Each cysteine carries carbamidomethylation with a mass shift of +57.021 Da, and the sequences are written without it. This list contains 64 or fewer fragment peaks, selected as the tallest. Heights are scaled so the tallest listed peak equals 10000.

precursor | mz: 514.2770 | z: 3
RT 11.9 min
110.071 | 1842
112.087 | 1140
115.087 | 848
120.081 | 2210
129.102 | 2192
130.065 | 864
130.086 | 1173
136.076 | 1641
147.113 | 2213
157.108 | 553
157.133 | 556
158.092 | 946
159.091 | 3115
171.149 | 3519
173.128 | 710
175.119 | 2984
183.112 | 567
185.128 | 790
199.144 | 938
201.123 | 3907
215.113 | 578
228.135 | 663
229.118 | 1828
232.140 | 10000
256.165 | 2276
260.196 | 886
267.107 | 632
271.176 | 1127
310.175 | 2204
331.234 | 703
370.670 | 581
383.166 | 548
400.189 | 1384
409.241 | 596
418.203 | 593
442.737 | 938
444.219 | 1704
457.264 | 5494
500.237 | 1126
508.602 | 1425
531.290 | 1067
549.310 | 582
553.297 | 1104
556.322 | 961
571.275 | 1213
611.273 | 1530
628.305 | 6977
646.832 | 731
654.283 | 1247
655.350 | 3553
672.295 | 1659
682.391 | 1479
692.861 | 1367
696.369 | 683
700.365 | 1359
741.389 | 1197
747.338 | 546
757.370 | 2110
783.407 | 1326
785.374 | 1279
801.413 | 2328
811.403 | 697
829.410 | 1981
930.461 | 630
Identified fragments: y_1 at 175.12, y_2 at 232.14, y_4 at 444.22, y_8²⁺ at 457.26, y_13²⁺ at 692.86, b_4 at 400.19, b_6 at 628.31, b_7 at 741.39, b_10²⁺ at 549.31, b_12²⁺ at 655.35, y_1-H2O at 157.11, y_1-NH3 at 158.09, y_2-NH3 at 215.11, y_7-NH3 at 783.41, b_4-NH3 at 383.17, b_6-NH3 at 611.27, b_12-NH3²⁺ at 646.83, precursor-NH3³⁺ at 508.60, int(IS-CO) at 173.13, int(IS-H2O) at 183.11, int(IS) at 201.12, Imm-R-NH3 at 112.09
Peptide matches:
1. RGGELDISLRPDGR, probability 99%
Mods: none
Calculated monoisotopic mass: 1539.8118 Da
Precursor error: -1.7 ppm
Matched intensity: 47%
Bond coverage: 7 of 13
Protein: Phenazine biosynthesis-like domain-containing protein 1 (Pbld1, Q9DCG6)
Location: 258-271
Probable second peptide in the scan: VETFSGVYK (2+, m/z 515.27): y_1 at 147.11, b_2 at 229.12, y_2 at 310.18, y_3 at 409.24, y_5 at 553.30, y_6 at 700.37, y_7 at 801.41, y_8 at 930.46

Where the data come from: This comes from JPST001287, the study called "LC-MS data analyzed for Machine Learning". Sample: Mus musculus. Digestion was done with trypsin. Acquisition instrument: Q Exactive.